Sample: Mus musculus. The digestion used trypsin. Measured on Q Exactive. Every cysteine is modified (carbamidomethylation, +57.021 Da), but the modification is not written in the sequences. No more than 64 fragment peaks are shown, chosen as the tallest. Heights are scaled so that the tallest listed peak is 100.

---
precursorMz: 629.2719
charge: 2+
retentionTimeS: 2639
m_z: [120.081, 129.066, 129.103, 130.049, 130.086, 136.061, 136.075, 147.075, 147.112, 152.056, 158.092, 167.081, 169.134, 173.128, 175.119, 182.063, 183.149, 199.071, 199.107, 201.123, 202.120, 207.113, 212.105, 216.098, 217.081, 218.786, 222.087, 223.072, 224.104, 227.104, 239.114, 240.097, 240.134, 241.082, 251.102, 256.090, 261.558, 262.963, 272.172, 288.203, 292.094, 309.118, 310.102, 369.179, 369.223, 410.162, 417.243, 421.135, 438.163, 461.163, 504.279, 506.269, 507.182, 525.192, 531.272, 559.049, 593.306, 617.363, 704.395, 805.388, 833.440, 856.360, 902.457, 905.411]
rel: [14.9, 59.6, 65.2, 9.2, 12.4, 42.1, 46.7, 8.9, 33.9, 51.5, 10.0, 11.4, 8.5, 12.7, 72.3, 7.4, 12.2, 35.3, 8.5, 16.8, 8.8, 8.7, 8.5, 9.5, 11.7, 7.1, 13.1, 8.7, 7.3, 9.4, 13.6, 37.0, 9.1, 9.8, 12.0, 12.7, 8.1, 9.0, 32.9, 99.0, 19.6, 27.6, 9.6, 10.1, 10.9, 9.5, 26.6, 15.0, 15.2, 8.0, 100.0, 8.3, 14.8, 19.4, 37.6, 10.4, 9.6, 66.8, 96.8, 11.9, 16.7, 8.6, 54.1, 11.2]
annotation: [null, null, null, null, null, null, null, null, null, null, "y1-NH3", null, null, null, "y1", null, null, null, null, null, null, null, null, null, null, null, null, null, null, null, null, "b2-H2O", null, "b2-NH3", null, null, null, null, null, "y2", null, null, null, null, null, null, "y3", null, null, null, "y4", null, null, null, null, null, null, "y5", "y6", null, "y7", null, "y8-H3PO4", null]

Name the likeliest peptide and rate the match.
EQS[Phospho]ESLSELR (99%)

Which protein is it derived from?
Microtubule cross-linking factor 3 (Mtcl3, Q6NZL0), residues 635 to 644.

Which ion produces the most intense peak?
The annotation at m/z 504.279 is y4, which stands for the last 4 residues (SELR), charge 1+.

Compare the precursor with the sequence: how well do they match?
Error +0.5 ppm vs. calculated m/z 629.2716.

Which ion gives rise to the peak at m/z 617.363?
m/z 617.363 = y5; the last 5 residues (LSELR), charge 1+.